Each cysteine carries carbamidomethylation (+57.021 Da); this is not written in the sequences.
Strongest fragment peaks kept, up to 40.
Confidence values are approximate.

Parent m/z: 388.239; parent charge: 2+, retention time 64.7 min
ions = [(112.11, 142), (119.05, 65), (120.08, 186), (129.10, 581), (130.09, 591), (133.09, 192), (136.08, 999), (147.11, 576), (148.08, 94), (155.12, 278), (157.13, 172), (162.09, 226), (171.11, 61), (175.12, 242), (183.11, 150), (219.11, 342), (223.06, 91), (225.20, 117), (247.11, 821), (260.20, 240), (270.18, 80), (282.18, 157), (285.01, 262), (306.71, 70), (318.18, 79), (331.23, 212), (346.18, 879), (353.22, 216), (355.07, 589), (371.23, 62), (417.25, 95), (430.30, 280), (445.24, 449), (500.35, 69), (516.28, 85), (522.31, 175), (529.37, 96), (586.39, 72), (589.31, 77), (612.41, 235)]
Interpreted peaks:
* 129.10 = y1-H2O
* 130.09 = y1-NH3
* 136.08 = Imm-Y
* 147.11 = y1
* 162.09 = a1
* 171.11 = VA internal
* 219.11 = a2
* 247.11 = b2
* 260.20 = y2
* 270.18 = VVA internal
* 318.18 = a3
* 331.23 = y3
* 346.18 = b3
* 417.25 = a4
* 430.30 = y4
* 445.24 = b4
* 516.28 = b5
* 529.37 = y5
* 586.39 = y6
Peptide matches: {"[+26.0157]-YGVVALK": "high"}
Modifications: an acetaldehyde adduct on the N-terminus | Bond coverage: 6 of 6 | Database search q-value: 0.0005 | Protein's organism: Homo sapiens | Neutral mass: 774.463 Da

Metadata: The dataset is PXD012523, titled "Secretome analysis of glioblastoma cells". This sample is of Homo sapiens origin. The study asks which proteins glioblastoma cells secrete under hypoxia in a PERK-dependent way. Conditioned serum-free media from LN308 cells were collected after 72 h under hypoxia or normoxia, with or without the PERK inhibitor GSK2606414, and analysed by label-free shotgun proteomics. Recorded for this sample: strain: LN308 glioblastoma cell line; material: conditioned medium (secretome); medium: serum-free DMEM; extract: ethanol-precipitated proteins, tryptic digest. Enzymatic digestion was performed using trypsin. Fragmentation: HCD; instrument: Q Exactive.